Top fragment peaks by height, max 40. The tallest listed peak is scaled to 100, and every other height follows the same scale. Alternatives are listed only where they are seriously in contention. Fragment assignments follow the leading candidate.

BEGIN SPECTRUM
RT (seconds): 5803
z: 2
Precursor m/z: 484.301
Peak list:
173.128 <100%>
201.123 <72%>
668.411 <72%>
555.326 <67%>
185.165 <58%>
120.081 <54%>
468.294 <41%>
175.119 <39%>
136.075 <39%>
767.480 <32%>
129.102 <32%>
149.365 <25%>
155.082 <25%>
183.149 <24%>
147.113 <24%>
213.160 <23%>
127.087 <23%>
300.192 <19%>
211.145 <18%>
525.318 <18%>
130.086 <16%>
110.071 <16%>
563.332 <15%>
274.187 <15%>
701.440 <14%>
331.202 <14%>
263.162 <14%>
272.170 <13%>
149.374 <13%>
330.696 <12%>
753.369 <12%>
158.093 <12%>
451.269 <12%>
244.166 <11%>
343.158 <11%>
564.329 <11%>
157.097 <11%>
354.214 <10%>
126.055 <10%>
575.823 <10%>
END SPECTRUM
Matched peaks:
  173.128 a2
  201.123 b2
  668.411 y6
  555.326 y5
  185.165 internal LV-28
  468.294 y4
  175.119 y1
  767.480 y7
  213.160 internal LV
  300.192 b3
  274.187 y2
  158.093 y1-17
  451.269 y4-17
  354.214 y3-17
Putative peptide: SLVISPPVR
Confidence: 0.99
Runners-up: none
Elemental formula: C44H78N12O12
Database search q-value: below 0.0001
Protein's organism: Homo sapiens
Precursor neutral mass: 966.587 Da

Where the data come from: Species of origin: Homo sapiens. Recorded for this sample: strain: OSU-CLL; material: cells; treatment: alkyne-tagged analog 19; time: 2 h; extract: click-chemistry biotin azide streptavidin pull-down, tryptic digest. Proteolysis was carried out with trypsin. Instrument: Orbitrap Fusion Lumos; fragmentation: HCD.